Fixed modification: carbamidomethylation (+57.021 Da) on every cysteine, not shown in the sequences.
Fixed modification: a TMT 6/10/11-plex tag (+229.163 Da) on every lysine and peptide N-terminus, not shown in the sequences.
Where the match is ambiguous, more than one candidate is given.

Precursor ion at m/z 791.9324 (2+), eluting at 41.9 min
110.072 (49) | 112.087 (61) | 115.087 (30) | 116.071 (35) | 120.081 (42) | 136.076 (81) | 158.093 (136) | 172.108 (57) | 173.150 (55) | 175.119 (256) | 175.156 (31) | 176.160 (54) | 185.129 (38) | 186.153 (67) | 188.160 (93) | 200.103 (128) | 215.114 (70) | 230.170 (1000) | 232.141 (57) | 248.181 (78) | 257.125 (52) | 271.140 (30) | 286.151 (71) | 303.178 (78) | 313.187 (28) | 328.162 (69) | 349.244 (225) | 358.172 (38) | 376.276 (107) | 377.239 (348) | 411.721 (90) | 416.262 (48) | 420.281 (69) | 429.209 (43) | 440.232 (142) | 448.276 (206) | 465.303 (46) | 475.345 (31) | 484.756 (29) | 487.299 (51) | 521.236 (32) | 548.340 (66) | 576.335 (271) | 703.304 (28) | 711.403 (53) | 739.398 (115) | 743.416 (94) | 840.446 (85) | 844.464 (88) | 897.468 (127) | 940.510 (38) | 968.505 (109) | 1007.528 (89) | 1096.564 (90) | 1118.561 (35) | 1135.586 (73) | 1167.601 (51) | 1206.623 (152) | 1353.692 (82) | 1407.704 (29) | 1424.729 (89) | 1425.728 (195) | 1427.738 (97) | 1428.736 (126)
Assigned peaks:
230.170	cleaved tag
377.239	b(1)
576.335	b(3)
175.119	y(1)
349.244	a(1)
448.276	b(2)
1206.623	y(12)
158.093	y(1)-NH3
200.103	internal AQ
897.468	b(6)
739.398	b(4)
968.505	b(7)
743.416	y(8)
1096.564	b(8)
1007.528	y(10)
844.464	y(9)
840.446	b(5)
136.076	Y immonium
303.178	y(3)
1135.586	y(11)
286.151	y(3)-NH3
215.114	y(2)-NH3
328.162	internal GAQA
420.281	a(2)
548.340	a(3)
112.087	R-NH3 immonium
232.141	y(2)
172.108	internal AQ-CO
711.403	a(4)
257.125	internal GAQ
487.299	y(5)
1167.601	b(9)
416.262	y(4)
120.081	F immonium
358.172	internal TGAQ
940.510	a(7)
185.129	internal AI
1118.561	y(11)-NH3
271.140	internal AQA
313.187	internal QAI
Interpretation: FAQYTGAQAIAGR [0.99]
Mods: only the fixed ones
Mass error: +2.3 ppm
Share of listed intensity explained: 74%
Cleavages seen: 12 of 12
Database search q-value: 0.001
Species: Plasmodium falciparum
Observed mass: 1581.850 Da
Order not fixed by the main ion series: none

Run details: The sample originates from Plasmodium falciparum. Sample details: run type: fraction series; material: live cells; treatment: SC83288 dose series and vehicle (DMSO); thermal challenge temperature: 37 °C; TMT channels: 10-point SC83288 concentration range and DMSO; fraction: 8. The digest was prepared with trypsin. Data were collected with HCD fragmentation on Q Exactive.